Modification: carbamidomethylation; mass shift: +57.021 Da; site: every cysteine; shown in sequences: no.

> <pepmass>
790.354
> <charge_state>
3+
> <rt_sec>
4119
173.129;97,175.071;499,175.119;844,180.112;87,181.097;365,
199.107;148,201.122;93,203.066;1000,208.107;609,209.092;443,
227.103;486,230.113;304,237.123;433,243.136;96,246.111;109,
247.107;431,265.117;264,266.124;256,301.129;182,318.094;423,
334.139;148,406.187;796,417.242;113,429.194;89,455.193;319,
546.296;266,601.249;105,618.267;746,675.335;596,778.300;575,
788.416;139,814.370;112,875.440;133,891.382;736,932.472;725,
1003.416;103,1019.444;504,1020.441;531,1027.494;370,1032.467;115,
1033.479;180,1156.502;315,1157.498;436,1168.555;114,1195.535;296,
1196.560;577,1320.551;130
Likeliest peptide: QPYTQVDAFYHQLCPDCAR
Posterior probability: 0.90
Calculated monoisotopic mass: 2368.0365 Da | Bonds covered: 7 of 18 | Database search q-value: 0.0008 | Order not shown by the fragments: Q1-Y10, P15-D16, C17-A18
Annotation: 175.119 -> y1; 208.107 -> b2-18; 209.092 -> b2-17; 334.139 -> int DAF; 406.187 -> y3; 618.267 -> y5; 778.300 -> y6; 814.370 -> b7-18; 891.382 -> y7; 1019.444 -> y8; 1020.441 -> y8+i; 1156.502 -> y9; 1157.498 -> y9+i; 1195.535 -> b10-18

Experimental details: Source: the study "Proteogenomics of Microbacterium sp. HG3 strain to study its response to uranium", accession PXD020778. The sample comes from Microbacterium sp. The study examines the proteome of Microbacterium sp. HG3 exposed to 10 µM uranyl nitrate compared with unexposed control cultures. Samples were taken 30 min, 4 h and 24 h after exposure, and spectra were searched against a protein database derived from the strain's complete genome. Recorded for this sample: strain: HG3. Enzyme used for proteolysis: trypsin. Source instrument: Q Exactive HF.